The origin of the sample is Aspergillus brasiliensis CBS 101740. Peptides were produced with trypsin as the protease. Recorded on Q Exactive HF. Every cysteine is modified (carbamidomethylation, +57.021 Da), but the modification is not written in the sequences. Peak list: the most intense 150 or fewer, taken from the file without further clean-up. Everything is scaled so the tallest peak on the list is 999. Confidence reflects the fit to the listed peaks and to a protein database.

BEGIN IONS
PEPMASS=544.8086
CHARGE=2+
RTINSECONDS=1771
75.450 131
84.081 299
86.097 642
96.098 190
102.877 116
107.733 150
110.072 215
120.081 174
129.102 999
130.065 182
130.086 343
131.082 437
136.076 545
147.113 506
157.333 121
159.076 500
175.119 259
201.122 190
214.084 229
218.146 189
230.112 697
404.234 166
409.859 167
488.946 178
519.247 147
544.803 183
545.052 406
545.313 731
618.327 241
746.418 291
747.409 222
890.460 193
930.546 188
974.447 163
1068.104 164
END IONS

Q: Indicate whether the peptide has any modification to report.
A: No, there is none to report.

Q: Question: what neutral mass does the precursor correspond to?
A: (m/z − 1.00728) × 2 = 1087.603 Da.

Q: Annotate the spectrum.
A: [(147.113, "y1+"), (218.146, "y2+"), (404.234, "y3+"), (519.247, "y4+"), (618.327, "y5+"), (746.418, "y6+"), (930.546, "y8+"), (159.076, "b2+"), (230.112, "b3+"), (129.102, "y1-H2O+"), (130.086, "y1-NH3+"), (201.122, "y2-NH3+"), (131.082, "a2+"), (544.803, "p++"), (84.081, "immonium K-NH3"), (86.097, "immonium L/I")]

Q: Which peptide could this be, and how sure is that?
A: SAALKVDWAK (confidence 99%)

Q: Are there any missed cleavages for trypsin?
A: Missed after K5; count 1.

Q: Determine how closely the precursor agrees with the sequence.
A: The m/z should be 544.8086 in theory, so the error is 0.0 ppm.

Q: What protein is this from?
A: ATP synthase subunit d, mitochondrial (ASPBRDRAFT_46373, A0A1L9UBK4), residues 5 to 14.

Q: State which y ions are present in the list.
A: y1, y2, y3, y4, y5, y6 and y8.